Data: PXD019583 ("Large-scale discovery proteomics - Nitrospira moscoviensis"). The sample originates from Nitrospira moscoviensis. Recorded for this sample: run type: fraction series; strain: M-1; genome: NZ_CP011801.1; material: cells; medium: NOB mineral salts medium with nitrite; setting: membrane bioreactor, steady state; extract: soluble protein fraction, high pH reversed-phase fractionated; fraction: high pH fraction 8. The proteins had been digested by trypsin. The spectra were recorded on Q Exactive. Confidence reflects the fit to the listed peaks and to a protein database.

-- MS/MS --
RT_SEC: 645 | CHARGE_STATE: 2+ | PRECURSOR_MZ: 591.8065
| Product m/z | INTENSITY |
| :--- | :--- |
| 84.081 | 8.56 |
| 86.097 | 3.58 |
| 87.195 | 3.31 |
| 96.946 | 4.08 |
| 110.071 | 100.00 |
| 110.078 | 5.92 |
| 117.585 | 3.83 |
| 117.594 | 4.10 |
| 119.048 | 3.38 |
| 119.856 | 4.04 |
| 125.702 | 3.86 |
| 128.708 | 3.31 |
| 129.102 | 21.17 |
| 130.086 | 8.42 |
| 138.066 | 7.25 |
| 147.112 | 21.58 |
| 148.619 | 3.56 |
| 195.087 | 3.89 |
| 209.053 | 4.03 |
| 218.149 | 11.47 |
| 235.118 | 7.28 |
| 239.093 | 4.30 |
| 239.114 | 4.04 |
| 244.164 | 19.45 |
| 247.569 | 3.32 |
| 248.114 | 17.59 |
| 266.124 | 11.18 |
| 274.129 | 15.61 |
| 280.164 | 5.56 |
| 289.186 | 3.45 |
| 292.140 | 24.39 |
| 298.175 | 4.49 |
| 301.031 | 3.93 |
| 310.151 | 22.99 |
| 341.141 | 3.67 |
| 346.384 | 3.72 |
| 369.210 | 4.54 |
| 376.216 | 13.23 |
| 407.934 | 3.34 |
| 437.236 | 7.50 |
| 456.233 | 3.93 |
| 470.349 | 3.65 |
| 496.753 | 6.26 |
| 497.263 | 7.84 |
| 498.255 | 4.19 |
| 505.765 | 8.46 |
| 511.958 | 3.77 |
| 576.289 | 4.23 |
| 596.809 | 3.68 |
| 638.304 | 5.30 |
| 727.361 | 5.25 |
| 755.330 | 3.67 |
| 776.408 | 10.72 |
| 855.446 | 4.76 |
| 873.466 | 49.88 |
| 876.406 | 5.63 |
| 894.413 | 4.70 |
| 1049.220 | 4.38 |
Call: ATHPSLAESAAK (0.99)
Modified residues: none | Formula: C50H83N15O18 | Calculated mass: 1181.6041 Da | Source protein: Putative Helicase (C-terminal) (NITMOv2_2415, A0A0K2GCZ6) | Protein positions: 594-605 | Measured neutral mass: 1181.598 Da | Residues the ladder does not order: A1-T2, S5-E8
Fragment assignments:
K-NH3 immonium: 84.081
L/I immonium: 86.097
H immonium: 110.071
y1-H2O: 129.102
y1-NH3: 130.086
y1: 147.112
y2: 218.149
int(HP): 235.118
int(TH): 239.114
int(PSL-H2O): 280.164
y3: 289.186
b3-H2O: 292.140
int(PSL): 298.175
b3: 310.151
int(PSLA): 369.210
y4: 376.216
y9²⁺: 437.236
int(PSLAE): 498.255
y10²⁺: 505.765
y8: 776.408
y9-H2O: 855.446
y9: 873.466